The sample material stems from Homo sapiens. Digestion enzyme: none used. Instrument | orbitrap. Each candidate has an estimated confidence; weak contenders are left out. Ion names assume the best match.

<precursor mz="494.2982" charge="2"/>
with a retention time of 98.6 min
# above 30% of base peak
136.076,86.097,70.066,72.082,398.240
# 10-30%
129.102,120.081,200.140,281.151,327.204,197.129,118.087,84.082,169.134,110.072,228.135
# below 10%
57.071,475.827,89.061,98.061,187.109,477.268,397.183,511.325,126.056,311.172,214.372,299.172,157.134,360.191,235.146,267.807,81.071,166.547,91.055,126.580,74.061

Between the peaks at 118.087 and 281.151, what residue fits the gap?
For a gap of 163.064, the match is tyrosine (Y), with residue mass 163.063.

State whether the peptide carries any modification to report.
No modifications to list.

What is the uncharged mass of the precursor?
(m/z − 1.00728) × 2 = 986.582 Da.

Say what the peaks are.
m/z 118.087: y1+
m/z 281.151: y2+
m/z 477.268: y4+
m/z 228.135: b2+
m/z 327.204: b3+
m/z 398.240: b4+
m/z 511.325: b5+
m/z 200.140: a2+
m/z 169.134: internal PV-CO
m/z 197.129: internal PV
m/z 360.191: internal PVY
m/z 70.066: Imm-P
m/z 72.082: Imm-V
m/z 86.097: Imm-L/I
m/z 136.076: Imm-Y

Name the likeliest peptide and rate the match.
NLVAIPVYV
Estimated confidence: secure, 99%

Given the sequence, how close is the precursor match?
Theoretical m/z 494.2973; mass error +1.8 ppm.

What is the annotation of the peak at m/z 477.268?
m/z 477.268 is identified as y4+, representing the last 4 residues (PVYV), charge 1+.

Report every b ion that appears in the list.
b2, b3, b4 and b5.

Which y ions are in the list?
y1, y2 and y4.